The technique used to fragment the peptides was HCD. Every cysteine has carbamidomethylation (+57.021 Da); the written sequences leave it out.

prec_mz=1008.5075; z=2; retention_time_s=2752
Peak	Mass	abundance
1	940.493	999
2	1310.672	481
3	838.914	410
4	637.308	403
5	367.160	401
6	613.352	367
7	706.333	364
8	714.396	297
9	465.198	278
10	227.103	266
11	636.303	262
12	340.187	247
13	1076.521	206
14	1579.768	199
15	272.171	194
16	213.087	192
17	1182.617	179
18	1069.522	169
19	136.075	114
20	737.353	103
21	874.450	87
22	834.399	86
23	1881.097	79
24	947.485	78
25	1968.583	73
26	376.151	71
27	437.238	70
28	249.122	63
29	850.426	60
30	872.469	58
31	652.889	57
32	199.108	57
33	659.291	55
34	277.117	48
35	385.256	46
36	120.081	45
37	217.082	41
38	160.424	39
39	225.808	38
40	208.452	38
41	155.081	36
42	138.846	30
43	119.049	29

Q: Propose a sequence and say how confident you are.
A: PELPPGDGALEPETPMLPR (99%)

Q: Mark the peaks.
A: 155.081 int. PG, 199.108 a2, 227.103 b2, 272.171 y2, 340.187 b3, 367.160 int. PPGD, 385.256 y3, 437.238 b4, 613.352 y5, 706.333 b7, 714.396 y6, 834.399 b9, 838.914 y16++, 940.493 y8, 947.485 b10, 1069.522 y9, 1076.521 b11, 1182.617 y10, 1310.672 y12, 1579.768 y15

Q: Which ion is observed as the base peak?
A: m/z 940.493 is labelled y8, which refers to the last 8 residues (PETPMLPR), charge 1+.

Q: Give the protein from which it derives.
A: Reticulon-1 (RTN1, Q16799), residues 534 to 552.

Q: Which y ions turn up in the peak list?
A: y2, y3, y5, y6, y8, y9, y10, y12, y15 and y16.